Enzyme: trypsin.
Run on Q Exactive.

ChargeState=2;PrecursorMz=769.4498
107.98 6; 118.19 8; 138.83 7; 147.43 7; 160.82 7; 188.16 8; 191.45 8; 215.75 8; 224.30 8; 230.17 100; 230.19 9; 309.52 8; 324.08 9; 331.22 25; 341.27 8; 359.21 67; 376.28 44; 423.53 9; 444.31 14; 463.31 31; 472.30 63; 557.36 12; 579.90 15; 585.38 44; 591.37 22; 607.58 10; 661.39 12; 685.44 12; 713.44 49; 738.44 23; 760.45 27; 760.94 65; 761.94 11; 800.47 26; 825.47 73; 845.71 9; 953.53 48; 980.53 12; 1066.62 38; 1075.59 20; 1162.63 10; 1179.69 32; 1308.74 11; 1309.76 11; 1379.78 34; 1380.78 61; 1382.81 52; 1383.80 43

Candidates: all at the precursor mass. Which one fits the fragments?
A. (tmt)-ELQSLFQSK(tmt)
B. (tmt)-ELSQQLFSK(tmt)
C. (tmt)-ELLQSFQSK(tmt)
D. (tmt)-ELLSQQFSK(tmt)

Which one? C, (tmt)-ELLQSFQSK(tmt).

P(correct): 99%
Fragment assignments:
230.17  cleaved tag
331.22  a1
359.21  b1
376.28  y1
444.31  a2
463.31  y2
472.30  b2
585.38  b3
591.37  y3
685.44  a4
713.44  b4
738.44  y4
760.45  precursor-H2O++
760.94  precursor-NH3++
800.47  b5
825.47  y5
953.53  y6
1066.62  y7
1075.59  b7
1162.63  b8
1179.69  y8